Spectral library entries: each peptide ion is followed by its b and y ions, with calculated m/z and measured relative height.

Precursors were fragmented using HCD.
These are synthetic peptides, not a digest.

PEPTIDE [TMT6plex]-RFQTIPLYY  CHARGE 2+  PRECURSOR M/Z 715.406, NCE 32
picco 182.081 int. 11 y_1
picco 345.145 int. 42 y_2
picco 381.727 int. 12 b_4++
picco 438.269 int. 38 b_5++
picco 486.795 int. 71 b_6++
picco 543.337 int. 100 b_7++
picco 555.281 int. 28 y_4
picco 624.869 int. 51 b_8++
picco 762.446 int. 15 b_4
picco 875.530 int. 75 b_5
picco 1085.667 int. 66 b_7
picco 1248.730 int. 7 b_8

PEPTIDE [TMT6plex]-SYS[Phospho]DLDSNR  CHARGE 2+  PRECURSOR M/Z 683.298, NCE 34
picco 175.119 int. 49 y_1
picco 289.162 int. 6 y_2
picco 317.202 int. 18 b_1
picco 376.194 int. 100 y_3
picco 480.266 int. 8 b_2
picco 491.221 int. 8 y_4
picco 604.305 int. 56 y_5
picco 719.332 int. 11 y_6
picco 762.291 int. 5 b_4
picco 990.402 int. 6 b_6

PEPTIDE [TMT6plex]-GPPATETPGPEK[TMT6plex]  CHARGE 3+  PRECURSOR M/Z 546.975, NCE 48
picco 287.192 int. 100 b_1
picco 301.689 int. 39 y_3++
picco 330.200 int. 3 y_4++
picco 376.276 int. 90 y_1
picco 378.726 int. 6 y_5++
picco 384.244 int. 59 b_2
picco 481.297 int. 4 b_3
picco 505.318 int. 69 y_2
picco 552.334 int. 67 b_4
picco 602.371 int. 50 y_3
picco 653.382 int. 36 b_5
picco 659.393 int. 81 y_4
picco 756.445 int. 31 y_5
picco 782.425 int. 27 b_6
picco 883.472 int. 2 b_7

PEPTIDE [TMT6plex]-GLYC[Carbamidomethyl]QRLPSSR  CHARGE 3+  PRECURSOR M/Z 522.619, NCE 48
picco 175.119 int. 64 y_1
picco 223.622 int. 6 y_4++
picco 262.151 int. 11 y_2
picco 287.192 int. 40 b_1
picco 349.183 int. 17 y_3
picco 358.214 int. 4 y_6++
picco 400.276 int. 100 b_2
picco 422.243 int. 3 y_7++
picco 446.236 int. 81 y_4
picco 504.268 int. 27 b_6++
picco 559.320 int. 26 y_5
picco 560.810 int. 3 b_7++
picco 563.339 int. 55 b_3
picco 583.790 int. 3 y_9++
picco 696.369 int. 5 b_10++
picco 723.370 int. 14 b_4
picco 851.428 int. 7 b_5

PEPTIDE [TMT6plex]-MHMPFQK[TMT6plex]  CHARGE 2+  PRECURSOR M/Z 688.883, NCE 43
picco 361.211 int. 100 b_1
picco 376.276 int. 47 y_1
picco 498.270 int. 90 b_2
picco 504.334 int. 30 y_2
picco 629.310 int. 25 b_3
picco 651.403 int. 15 y_3
picco 748.456 int. 78 y_4
picco 879.496 int. 13 y_5

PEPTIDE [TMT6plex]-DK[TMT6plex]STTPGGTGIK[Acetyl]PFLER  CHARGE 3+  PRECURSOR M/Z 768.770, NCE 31
picco 175.119 int. 26 y_1
picco 345.197 int. 12 b_1
picco 395.247 int. 7 b_3++
picco 417.246 int. 5 y_3
picco 445.771 int. 35 b_4++
picco 496.295 int. 100 b_5++
picco 573.332 int. 24 b_7++
picco 601.843 int. 12 b_8++
picco 652.367 int. 14 b_9++
picco 657.364 int. 38 y_12++
picco 661.367 int. 62 y_5
picco 680.877 int. 41 b_10++
picco 737.419 int. 38 b_11++
picco 822.472 int. 65 b_12++
picco 831.472 int. 27 y_6
picco 890.535 int. 8 b_4
picco 944.556 int. 10 y_7
picco 980.557 int. 19 y_16++
picco 991.582 int. 26 b_5
picco 1001.578 int. 24 y_8
picco 1065.596 int. 11 b_16++
picco 1102.625 int. 9 y_9
picco 1159.647 int. 7 y_10
picco 1216.668 int. 19 y_11
picco 1313.721 int. 54 y_12

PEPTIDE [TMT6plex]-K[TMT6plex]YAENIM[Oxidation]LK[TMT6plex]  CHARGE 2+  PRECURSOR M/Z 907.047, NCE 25
picco 376.276 int. 100 y_1
picco 489.360 int. 38 y_2
picco 587.428 int. 81 b_1
picco 636.395 int. 28 y_3
picco 662.870 int. 22 b_7++
picco 719.412 int. 23 b_8++
picco 749.479 int. 13 y_4
picco 750.491 int. 28 b_2
picco 821.529 int. 24 b_3
picco 863.522 int. 56 y_5
picco 950.571 int. 58 b_4
picco 1063.602 int. 17 y_7
picco 1064.614 int. 33 b_5
picco 1177.698 int. 44 b_6
picco 1226.665 int. 51 y_8
picco 1324.734 int. 27 b_7
picco 1437.818 int. 40 b_8

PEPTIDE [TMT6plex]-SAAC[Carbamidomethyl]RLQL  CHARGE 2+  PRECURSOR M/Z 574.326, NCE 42
picco 132.102 int. 9 y_1
picco 260.160 int. 12 y_2
picco 317.202 int. 30 b_1
picco 345.192 int. 1 y_5++
picco 373.245 int. 2 y_3
picco 388.208 int. 44 b_5++
picco 388.239 int. 21 b_2
picco 444.750 int. 9 b_6++
picco 459.276 int. 100 b_3
picco 508.779 int. 14 b_7++
picco 529.346 int. 9 y_4
picco 619.307 int. 28 b_4
picco 689.376 int. 5 y_5
picco 760.413 int. 8 y_6
picco 775.408 int. 1 b_5
picco 831.451 int. 13 y_7
picco 888.492 int. 2 b_6